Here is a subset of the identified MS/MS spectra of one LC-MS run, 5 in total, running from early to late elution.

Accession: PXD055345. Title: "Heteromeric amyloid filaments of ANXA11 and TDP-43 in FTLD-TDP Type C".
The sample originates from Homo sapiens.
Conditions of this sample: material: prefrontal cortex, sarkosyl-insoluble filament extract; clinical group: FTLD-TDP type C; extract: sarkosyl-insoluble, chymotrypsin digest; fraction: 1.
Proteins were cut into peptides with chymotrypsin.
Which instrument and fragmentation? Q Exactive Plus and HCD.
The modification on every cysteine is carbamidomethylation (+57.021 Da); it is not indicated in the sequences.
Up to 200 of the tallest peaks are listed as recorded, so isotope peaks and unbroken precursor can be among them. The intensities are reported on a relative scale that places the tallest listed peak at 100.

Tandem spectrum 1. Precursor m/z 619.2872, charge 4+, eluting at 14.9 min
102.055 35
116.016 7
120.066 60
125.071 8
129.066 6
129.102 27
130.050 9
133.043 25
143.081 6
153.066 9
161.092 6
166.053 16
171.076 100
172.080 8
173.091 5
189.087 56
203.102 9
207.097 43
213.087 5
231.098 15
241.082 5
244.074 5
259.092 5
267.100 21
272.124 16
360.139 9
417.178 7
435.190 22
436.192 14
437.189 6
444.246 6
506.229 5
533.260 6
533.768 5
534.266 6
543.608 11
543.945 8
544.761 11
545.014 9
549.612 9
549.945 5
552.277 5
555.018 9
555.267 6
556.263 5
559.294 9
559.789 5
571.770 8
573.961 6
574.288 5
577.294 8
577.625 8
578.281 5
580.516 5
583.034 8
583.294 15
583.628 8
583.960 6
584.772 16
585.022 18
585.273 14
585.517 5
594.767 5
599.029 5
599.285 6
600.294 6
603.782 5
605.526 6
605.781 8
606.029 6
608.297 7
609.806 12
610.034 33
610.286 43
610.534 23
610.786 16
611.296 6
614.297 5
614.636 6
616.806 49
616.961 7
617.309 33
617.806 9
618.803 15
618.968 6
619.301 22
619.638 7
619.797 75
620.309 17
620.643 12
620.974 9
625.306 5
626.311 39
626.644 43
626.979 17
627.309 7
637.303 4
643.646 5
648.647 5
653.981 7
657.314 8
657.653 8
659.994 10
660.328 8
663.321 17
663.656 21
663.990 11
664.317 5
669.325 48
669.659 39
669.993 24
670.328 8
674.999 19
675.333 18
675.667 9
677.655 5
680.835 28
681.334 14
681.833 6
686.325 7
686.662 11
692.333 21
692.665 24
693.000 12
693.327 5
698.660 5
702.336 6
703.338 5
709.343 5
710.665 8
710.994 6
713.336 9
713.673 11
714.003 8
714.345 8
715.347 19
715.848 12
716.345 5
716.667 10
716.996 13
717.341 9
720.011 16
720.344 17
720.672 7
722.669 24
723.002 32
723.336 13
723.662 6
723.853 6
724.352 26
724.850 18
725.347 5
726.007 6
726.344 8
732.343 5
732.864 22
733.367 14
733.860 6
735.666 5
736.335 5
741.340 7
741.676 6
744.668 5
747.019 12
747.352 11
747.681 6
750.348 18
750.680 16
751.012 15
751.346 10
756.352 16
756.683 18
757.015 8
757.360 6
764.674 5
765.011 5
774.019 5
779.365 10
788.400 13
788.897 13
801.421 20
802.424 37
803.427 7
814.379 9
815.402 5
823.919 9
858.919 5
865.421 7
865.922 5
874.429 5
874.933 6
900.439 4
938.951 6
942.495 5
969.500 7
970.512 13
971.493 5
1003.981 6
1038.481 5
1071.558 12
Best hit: ERSRKMVTEDQSKATEECTST picked at isotope +1
Est. probability: 0.99
Lower-ranked matches: n/a
Monoisotopic mass: 2472.1221 Da
Cleavages seen: 13 of 20
Neutral mass: 2473.120 Da (M+1 peak)
Peak labels:
120.066: y1
189.087: y2-18
616.806: b10^2+
669.325: b17^3+
626.644: b16^3+ 13C
207.097: y2
626.311: b16^3+
669.659: b17^3+ 13C
102.055: a1
617.309: b10^2+ 13C
723.002: b18^3+ 13C
680.835: b11^2+
724.352: b12^2+
133.043: Imm-C(cam)
669.993: b17^3+ 13C2
722.669: b18^3+
715.347: b12-18^2+
724.850: b12^2+ 13C
756.683: b19^3+ 13C
626.979: b16^3+ 13C2
756.352: b19^3+
583.294: b15^3+
681.334: b11^2+ 13C
723.336: b18^3+ 13C2
788.400: b13^2+
788.897: b13^2+ 13C
715.848: b12-18^2+ 13C
549.612: b14^3+
823.919: b14^2+
559.294: b9^2+
360.139: int(TEE)
617.806: b10^2+ 13C2
670.328: b17^3+ 13C3
583.628: b15^3+ 13C
757.015: b19^3+ 13C2
608.297: b10-17^2+
627.309: b16^3+ 13C3
681.833: b11^2+ 13C2
583.960: b15^3+ 13C2
444.246: b7^2+
716.345: b12-18^2+ 13C2
725.347: b12^2+ 13C2
815.402: b14-17^2+
549.945: b14^3+ 13C

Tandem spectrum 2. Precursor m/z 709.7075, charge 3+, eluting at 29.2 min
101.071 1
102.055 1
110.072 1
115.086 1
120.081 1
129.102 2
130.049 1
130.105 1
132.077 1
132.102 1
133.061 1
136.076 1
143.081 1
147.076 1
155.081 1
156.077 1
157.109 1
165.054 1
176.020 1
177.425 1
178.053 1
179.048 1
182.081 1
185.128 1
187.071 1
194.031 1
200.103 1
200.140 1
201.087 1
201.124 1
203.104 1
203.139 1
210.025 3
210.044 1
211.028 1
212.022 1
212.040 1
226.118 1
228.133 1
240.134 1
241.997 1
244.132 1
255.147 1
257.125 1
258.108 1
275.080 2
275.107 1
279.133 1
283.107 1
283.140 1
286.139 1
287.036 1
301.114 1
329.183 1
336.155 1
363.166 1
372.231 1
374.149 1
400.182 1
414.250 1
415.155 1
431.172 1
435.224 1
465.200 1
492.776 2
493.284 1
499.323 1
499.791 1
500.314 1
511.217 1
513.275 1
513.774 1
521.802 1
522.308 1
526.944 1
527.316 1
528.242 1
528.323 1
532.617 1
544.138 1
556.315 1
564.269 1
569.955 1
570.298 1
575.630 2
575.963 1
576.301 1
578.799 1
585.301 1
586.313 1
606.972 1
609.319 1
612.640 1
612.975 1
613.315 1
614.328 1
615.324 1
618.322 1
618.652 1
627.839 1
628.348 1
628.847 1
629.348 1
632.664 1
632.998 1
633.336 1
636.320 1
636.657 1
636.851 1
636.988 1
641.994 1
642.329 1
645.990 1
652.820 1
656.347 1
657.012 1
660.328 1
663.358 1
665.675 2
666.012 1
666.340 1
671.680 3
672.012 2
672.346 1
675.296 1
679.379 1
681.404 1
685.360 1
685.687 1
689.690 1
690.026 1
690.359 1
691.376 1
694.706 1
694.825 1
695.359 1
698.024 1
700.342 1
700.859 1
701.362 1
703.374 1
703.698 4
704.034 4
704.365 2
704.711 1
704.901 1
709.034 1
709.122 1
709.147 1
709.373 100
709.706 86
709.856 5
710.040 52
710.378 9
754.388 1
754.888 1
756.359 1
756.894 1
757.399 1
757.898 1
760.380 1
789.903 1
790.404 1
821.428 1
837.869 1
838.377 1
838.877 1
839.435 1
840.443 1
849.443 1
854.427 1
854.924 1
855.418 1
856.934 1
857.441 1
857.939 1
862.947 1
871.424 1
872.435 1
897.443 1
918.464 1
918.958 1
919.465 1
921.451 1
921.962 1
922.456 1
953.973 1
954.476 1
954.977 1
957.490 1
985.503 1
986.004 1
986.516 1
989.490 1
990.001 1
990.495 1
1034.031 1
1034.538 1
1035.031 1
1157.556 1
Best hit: RKEAEQEAARRAQAEQAAL picked at isotope +1
Est. probability: 0.90
Lower-ranked matches: n/a
Monoisotopic mass: 2125.0988 Da
Cleavages seen: 11 of 18
Neutral mass: 2126.101 Da (M+1 peak)
Peak labels:
709.373: parent^3+
709.706: parent^3+ 13C
710.040: parent^3+ 13C2
710.378: parent^3+ 13C3
703.698: parent-17^3+
704.034: parent-17^3+ 13C
704.365: parent-17^3+ 13C2
628.348: y12^2+
756.894: y14^2+
985.503: y18^2+
854.427: b15-17^2+
628.847: y12^2+ 13C
513.275: y5-18
101.071: Imm-Q
871.424: b7
986.004: y18^2+ 13C
757.399: y14^2+ 13C
614.328: b5
918.464: b16-17^2+
703.374: parent-18^3+
203.139: y2
953.973: b17-17^2+
856.934: y16^2+
132.102: y1
854.924: b15-17^2+ 13C
690.359: b12-17^2+
954.476: b17-17^2+ 13C
918.958: b16-17^2+ 13C
629.348: y12^2+ 13C2
857.441: y16^2+ 13C
754.388: b13-17^2+
102.055: Imm-E
921.451: y17^2+
855.418: b15-17^2+ 13C2
790.404: b14-17^2+ 13C
954.977: b17-17^2+ 13C2
757.898: y14^2+ 13C2
789.903: b14-17^2+
585.301: b10^2+
414.250: b3
989.490: b18-17^2+
857.939: y16^2+ 13C2
957.490: y9
821.428: y15^2+
754.888: b13-17^2+ 13C
663.358: b11^2+
862.947: b15^2+
400.182: int(QEAA)
872.435: b7 13C
919.465: b16-17^2+ 13C2
185.128: y2-18
329.183: int(KEA)

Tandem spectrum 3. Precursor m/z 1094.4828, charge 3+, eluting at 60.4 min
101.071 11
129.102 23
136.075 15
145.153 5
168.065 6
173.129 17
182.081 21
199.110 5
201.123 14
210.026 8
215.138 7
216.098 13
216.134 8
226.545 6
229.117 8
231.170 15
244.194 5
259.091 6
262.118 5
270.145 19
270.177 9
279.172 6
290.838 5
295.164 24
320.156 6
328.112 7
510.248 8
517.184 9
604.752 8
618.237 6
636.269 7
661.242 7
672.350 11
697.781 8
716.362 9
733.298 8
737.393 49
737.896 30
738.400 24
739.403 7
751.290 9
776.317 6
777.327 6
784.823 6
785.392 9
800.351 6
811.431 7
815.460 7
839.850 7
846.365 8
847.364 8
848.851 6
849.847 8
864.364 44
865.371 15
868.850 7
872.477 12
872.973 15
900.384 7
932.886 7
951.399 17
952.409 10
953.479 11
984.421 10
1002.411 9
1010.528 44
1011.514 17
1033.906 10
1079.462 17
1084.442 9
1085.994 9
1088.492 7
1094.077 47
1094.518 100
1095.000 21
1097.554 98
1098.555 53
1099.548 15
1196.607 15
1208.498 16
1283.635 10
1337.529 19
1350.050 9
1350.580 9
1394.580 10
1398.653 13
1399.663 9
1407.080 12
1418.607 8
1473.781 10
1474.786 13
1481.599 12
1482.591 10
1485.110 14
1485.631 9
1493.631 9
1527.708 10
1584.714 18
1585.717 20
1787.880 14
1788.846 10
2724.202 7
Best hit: SKGTM[+15.9949]DDISQEEGSSQGEDSVSGSQRISSIY picked at isotope +1
Est. probability: 0.99
Lower-ranked matches: n/a
Monoisotopic mass: 3279.4321 Da
Cleavages seen: 21 of 30
Neutral mass: 3280.427 Da (M+1 peak)
Peak labels:
1097.554: y10
1098.555: y10 13C
864.364: b8
1010.528: y9
295.164: y2
182.081: y1
1585.717: y15 13C
1337.529: b12
1584.714: y15
1079.462: b10
951.399: b9
173.129: int(IS-28)
1208.498: b11
1196.607: y11
136.075: Imm-Y
865.371: b8 13C
1485.110: b29-17^2+
201.123: int(IS)
1398.653: y13
216.098: int(SQ)
1481.599: b14
101.071: Imm-Q
1033.906: b20-18^2+
1283.635: y12
1394.580: b13
1482.591: b14 13C
1527.708: y14
952.409: b9 13C
1399.663: y13 13C
1493.631: b29^2+
1350.050: b26^2+
751.290: b7
229.117: int(DI)
604.752: b11^2+
216.134: b2
697.781: b13^2+
846.365: b8-18
847.364: b8-18 13C
1088.492: parent-17^3+
932.886: b18-18^2+
868.850: b17-17^2+
839.850: b16-18^2+
636.269: b6
848.851: b16^2+
776.317: b15-17^2+
784.823: b15^2+
259.091: int(EE)
199.110: b2-17

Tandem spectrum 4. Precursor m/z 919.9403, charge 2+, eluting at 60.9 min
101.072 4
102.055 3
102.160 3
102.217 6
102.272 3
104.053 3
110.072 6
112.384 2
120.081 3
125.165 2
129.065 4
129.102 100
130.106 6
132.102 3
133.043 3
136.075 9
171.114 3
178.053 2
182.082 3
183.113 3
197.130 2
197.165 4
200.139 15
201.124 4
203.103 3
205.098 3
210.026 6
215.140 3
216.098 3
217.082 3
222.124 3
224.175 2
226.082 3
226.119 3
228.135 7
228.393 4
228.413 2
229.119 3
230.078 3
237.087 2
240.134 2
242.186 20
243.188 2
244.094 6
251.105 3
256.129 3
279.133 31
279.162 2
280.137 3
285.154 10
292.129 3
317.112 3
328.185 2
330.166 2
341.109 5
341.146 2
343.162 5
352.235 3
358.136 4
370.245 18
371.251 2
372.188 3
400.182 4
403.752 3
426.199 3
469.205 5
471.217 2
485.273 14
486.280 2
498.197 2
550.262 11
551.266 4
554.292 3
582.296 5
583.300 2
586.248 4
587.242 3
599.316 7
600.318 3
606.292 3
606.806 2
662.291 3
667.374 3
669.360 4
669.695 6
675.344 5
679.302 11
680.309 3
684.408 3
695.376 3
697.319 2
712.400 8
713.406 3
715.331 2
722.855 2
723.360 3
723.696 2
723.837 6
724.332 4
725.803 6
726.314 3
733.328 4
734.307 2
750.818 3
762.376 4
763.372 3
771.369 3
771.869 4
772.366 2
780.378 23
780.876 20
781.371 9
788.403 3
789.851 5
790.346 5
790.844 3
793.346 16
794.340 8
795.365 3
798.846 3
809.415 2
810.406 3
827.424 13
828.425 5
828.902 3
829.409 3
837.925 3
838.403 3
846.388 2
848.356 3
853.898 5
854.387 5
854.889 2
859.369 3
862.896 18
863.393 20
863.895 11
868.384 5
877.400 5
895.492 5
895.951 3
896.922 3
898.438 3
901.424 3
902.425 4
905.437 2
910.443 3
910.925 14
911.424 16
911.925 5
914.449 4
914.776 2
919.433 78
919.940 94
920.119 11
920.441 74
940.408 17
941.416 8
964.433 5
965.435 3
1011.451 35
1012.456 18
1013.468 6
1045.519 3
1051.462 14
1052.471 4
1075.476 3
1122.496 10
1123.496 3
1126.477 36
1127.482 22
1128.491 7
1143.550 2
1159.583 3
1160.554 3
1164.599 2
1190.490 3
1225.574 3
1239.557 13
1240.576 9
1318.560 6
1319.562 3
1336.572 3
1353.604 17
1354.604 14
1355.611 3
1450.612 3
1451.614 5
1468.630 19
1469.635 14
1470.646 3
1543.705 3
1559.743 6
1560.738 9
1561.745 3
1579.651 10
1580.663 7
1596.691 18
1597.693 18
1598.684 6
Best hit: IKQDNLDAFNERDPY picked at isotope +1
Est. probability: 0.99
Lower-ranked matches: n/a
Monoisotopic mass: 1836.8642 Da
Cleavages seen: 14 of 14
Neutral mass: 1837.866 Da (M+1 peak)
Peak labels:
919.940: parent^2+ 13C
919.433: parent^2+
920.441: parent^2+ 13C2
1126.477: y9
1011.451: y8
279.133: y2
780.378: b13^2+
1127.482: y9 13C
863.393: y14^2+ 13C
780.876: b13^2+ 13C
242.186: b2
1468.630: y12
862.896: y14^2+
1012.456: y8 13C
1596.691: y13
370.245: b3
1597.693: y13 13C
1353.604: y11
940.408: y7
911.424: parent-17^2+ 13C
793.346: y6
200.139: int(NL-28)
1469.635: y12 13C
1354.604: y11 13C
910.925: parent-17^2+
485.273: b4
1239.557: y10
827.424: b7
550.262: y4
863.895: y14^2+ 13C2
679.302: y5
1579.651: y13-17
781.371: b13^2+ 13C2
1560.738: b13 13C
136.075: Imm-Y
941.416: y7 13C
712.400: b6
228.135: int(NL)
1580.663: y13-17 13C
1128.491: y9 13C2
599.316: b5
1559.743: b13
244.094: int(QD)
1598.684: y13 13C2
1013.468: y8 13C2
789.851: y13-18^2+
343.162: int(DNL)
828.425: b7 13C
911.925: parent-17^2+ 13C2
790.346: y13-18^2+ 13C
853.898: y14-18^2+
854.387: y14-17^2+
1451.614: y12-17
358.136: int(QDN)
201.124: int(LD-28)
551.266: y4 13C
771.869: b13-18^2+ 13C
101.072: Imm-Q
120.081: Imm-F
790.844: y13-18^2+ 13C2
680.309: y5 13C
182.082: y1
280.137: y2 13C
1470.646: y12 13C2
771.369: b13-18^2+
713.406: b6 13C
216.098: int(QD-28)
1336.572: y11-17
828.902: b14^2+
798.846: y13^2+
1561.745: b13 13C2
102.055: Imm-E
1355.611: y11 13C2
229.119: int(LD)
600.318: b5 13C
723.360: b12^2+ 13C
829.409: b14^2+ 13C
1450.612: y12-18
230.078: int(DN)
695.376: b6-17
372.188: int(KQD)
352.235: b3-18
224.175: b2-18
809.415: b7-18
722.855: b12^2+
471.217: int(QDNL)
243.188: b2 13C
371.251: b3 13C
486.280: b4 13C
854.889: y14-17^2+ 13C
772.366: b13-18^2+ 13C2

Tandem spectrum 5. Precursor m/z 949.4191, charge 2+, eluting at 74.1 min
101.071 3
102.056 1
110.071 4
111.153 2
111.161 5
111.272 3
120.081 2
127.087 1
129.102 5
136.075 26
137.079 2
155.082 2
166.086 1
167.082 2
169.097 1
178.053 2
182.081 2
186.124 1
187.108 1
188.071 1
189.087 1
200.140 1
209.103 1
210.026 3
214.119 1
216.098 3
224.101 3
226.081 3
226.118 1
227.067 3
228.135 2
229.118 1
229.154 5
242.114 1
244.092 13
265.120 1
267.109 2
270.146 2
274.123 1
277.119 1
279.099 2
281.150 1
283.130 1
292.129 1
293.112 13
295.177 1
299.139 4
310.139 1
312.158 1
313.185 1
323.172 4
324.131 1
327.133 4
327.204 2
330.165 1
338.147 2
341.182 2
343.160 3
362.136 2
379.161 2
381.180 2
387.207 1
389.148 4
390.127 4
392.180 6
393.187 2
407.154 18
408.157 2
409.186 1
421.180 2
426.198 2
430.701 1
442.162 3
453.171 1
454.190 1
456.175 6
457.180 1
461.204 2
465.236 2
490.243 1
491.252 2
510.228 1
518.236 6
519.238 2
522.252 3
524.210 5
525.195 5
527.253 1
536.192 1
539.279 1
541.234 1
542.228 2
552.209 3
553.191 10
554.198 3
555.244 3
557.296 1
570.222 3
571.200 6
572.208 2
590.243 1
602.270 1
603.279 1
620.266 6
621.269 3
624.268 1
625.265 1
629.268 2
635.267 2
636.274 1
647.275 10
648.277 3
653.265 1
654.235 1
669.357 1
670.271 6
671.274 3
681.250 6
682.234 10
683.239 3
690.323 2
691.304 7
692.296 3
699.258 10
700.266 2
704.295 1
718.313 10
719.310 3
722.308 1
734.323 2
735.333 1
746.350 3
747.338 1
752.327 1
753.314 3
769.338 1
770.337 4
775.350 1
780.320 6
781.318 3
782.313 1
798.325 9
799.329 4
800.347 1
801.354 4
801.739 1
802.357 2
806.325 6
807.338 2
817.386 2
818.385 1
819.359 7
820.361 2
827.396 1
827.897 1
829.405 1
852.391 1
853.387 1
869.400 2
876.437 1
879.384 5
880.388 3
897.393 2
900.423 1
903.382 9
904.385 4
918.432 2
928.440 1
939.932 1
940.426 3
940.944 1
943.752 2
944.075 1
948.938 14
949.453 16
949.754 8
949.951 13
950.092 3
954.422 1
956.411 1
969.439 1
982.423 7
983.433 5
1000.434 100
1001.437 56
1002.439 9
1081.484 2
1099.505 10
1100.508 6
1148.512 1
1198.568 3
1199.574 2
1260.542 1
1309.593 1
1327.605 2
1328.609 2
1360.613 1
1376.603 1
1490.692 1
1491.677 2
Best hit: QDYYEVVPPN[+0.9840]AHEATY picked at isotope +1
Est. probability: 0.90
Lower-ranked matches: n/a
Monoisotopic mass: 1895.8214 Da
Cleavages seen: 12 of 15
Neutral mass: 1896.824 Da (M+1 peak)
Peak labels:
1000.434: y9
1001.437: y9 13C
136.075: Imm-Y
407.154: b3
244.092: b2
293.112: int(YE)
1099.505: y10
553.191: b4-17
699.258: b5
682.234: b5-17
647.275: int(PPN[+0.9840]AHE)
1002.439: y9 13C2
798.325: b6
903.382: y8
982.423: y9-18
691.304: y6
1100.508: y10 13C
392.180: int(YEV)
571.200: int(DYYE)
456.175: int(YYE)
780.320: b6-18
681.250: b5-18
620.266: y5
806.325: y7
518.236: int(PPN[+0.9840]AH)
879.384: b7-18
983.433: y9-18 13C
904.385: y8 13C
390.127: b3-17
799.329: b6 13C
770.337: a6
110.071: Imm-H
327.133: int(YY)
389.148: b3-18
299.139: int(YY-28)
781.318: b6-18 13C
226.081: b2-18
648.277: int(PPN[+0.9840]AHE) 13C
555.244: int(YYEV)
621.269: y5 13C
1198.568: y11
216.098: a2
570.222: b4
554.198: b4-17 13C
227.067: b2-17
552.209: b4-18
442.162: int(DYY)
880.388: b7-18 13C
683.239: b5-17 13C
101.071: a1
182.081: y1
1199.574: y11 13C
279.099: int(DY)
338.147: int(AHE)
1328.609: y12 13C
421.180: int(PN[+0.9840]AH)
897.393: b7
519.238: int(PPN[+0.9840]AH) 13C
491.252: int(YEVV)
572.208: int(DYYE) 13C
408.157: b3 13C
137.079: Imm-Y 13C
379.161: a3
1081.484: y10-18
1327.605: y12
267.109: int(HE)
869.400: a7
700.266: b5 13C
453.171: int(N[+0.9840]AHE)
1490.692: y13
283.130: y2
324.131: int(N[+0.9840]AH)
265.120: y2-18
102.056: Imm-E
229.118: int(EV)
310.139: int(PPN[+0.9840])
1309.593: y12-18
457.180: int(YYE) 13C
1260.542: b11-17
209.103: int(AH)